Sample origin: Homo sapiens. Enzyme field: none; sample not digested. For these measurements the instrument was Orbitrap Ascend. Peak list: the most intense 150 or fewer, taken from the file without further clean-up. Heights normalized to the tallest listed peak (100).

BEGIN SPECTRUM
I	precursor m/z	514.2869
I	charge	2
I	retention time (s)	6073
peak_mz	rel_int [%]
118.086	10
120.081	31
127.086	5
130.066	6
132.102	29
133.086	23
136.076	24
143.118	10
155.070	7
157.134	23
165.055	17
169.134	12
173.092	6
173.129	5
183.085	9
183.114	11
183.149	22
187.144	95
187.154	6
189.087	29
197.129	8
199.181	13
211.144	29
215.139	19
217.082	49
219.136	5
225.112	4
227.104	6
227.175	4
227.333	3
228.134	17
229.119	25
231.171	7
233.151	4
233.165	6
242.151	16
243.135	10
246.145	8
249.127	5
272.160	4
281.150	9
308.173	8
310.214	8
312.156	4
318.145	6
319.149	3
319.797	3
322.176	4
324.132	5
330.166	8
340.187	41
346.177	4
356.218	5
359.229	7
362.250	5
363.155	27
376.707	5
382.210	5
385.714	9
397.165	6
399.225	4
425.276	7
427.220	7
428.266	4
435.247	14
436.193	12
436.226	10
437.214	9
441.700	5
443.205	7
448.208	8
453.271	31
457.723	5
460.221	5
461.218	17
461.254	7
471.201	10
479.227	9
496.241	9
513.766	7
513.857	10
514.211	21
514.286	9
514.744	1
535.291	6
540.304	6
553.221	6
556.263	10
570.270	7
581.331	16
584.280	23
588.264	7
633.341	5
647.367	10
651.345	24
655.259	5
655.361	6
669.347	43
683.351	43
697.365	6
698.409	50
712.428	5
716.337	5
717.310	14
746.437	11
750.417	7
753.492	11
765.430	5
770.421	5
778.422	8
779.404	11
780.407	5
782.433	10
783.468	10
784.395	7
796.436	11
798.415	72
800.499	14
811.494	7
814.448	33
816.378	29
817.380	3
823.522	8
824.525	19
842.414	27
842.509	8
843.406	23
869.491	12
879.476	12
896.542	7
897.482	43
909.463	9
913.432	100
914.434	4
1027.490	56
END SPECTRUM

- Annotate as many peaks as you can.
  118.086 is y1 +V, 246.145 is y2 +Q, 359.229 is y3 +L, 698.409 is y6 +PLE, 811.494 is y7 +I, 217.082 is b2 +SE, 330.166 is b3 +I, 427.220 is b4 +P, 540.304 is b5 +L, 669.347 is b6 +E, 782.433 is b7 +L, 228.134 is y2-H2O, 229.119 is y2-NH3, 312.156 is b3-H2O, 189.087 is a2, 399.225 is a4, 514.286 is precursor++

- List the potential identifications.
  1. SEIPLELQV (very high)
Likely co-fragmented peptide: TLLGHEFVL (2+), giving 132.102 is y1, 215.139 is b2, 231.171 is y2, 651.345 is b6, 798.415 is b7, 814.448 is y7, 897.482 is b8